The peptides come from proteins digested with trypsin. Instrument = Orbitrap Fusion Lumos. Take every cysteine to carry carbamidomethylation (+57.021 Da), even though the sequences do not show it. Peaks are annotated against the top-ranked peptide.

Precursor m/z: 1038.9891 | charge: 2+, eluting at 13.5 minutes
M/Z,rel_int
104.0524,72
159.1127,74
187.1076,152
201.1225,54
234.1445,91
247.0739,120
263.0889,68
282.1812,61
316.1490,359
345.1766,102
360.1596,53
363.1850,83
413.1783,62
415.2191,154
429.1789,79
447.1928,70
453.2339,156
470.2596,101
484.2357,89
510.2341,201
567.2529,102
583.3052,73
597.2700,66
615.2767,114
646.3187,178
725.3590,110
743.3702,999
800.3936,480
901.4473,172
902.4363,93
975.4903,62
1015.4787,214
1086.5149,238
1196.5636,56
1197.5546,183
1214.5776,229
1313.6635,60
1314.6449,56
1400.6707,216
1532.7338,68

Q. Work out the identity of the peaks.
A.
mz,ion
234.1445,y2
363.1850,y3
646.3187,y5
743.3702,y6
800.3936,y7
901.4473,y8
1015.4787,y9
1086.5149,y10
1214.5776,y11
1313.6635,y12
1400.6707,y13
187.1076,b2
415.2191,b4
345.1766,y3-H2O
725.3590,y6-H2O
1196.5636,y11-H2O
1197.5546,y11-NH3
282.1812,b3-H2O
159.1127,a2
201.1225,internal SL
247.0739,internal DM
263.0889,internal MM
316.1490,internal SLD
360.1596,internal LDM
413.1783,internal PWE
447.1928,internal SLDM
510.2341,internal PPWE
597.2700,internal PPWES
104.0524,imm M

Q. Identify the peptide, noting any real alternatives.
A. VSLDMMSVQANTGPPWESK - very strong, 99%

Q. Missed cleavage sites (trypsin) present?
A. There are none.

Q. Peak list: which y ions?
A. y2, y3, y5, y6, y7, y8, y9, y10, y11, y12 and y13.

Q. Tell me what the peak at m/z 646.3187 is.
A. m/z 646.3187 corresponds to y5, i.e. the last 5 residues (PWESK), charge 1+.

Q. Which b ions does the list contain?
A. b2 and b4.